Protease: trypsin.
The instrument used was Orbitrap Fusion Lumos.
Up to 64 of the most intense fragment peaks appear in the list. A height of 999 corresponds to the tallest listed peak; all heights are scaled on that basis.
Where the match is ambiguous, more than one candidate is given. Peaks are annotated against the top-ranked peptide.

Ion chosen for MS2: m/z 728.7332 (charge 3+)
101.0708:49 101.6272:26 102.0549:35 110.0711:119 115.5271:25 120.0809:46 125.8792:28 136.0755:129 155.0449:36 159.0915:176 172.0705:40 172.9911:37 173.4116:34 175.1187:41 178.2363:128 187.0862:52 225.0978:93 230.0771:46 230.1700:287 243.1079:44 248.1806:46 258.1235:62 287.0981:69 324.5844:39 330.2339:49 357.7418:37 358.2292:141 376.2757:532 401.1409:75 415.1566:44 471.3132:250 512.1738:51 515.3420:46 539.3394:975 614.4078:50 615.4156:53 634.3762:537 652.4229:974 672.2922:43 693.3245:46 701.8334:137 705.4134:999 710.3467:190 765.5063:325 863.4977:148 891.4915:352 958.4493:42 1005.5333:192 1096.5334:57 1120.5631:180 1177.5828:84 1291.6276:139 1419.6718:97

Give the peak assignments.
- y1 +K(+229.16), 376.28
- y2 +Y, 539.34
- y3 +I, 652.42
- y4 +I, 765.51
- b1 +(+229.16)-Q, 358.23
- b2 +L, 471.31
- b3 +Y, 634.38
- b4 +A, 705.41
- b5 +W, 891.49
- b6 +N, 1005.53
- b7 +D, 1120.56
- b8 +G, 1177.58
- b9 +N, 1291.63
- a1, 330.23
- a5, 863.50
- int GN, 172.07
- int ND, 230.08
- int NQ, 243.11
- int AW, 258.12
- int NDG, 287.10
- int NDGN, 401.14
- int DGNQ, 415.16
- Q immonium, 101.07
- Y immonium, 136.08
- W immonium, 159.09
- whole tag, 230.17

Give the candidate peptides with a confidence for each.
(+229.16)-QLYAWNDGNQIIYK(+229.16)
Probability: 99%

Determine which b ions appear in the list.
b1, b2, b3, b4, b5, b6, b7, b8 and b9.

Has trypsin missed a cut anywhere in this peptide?
Zero.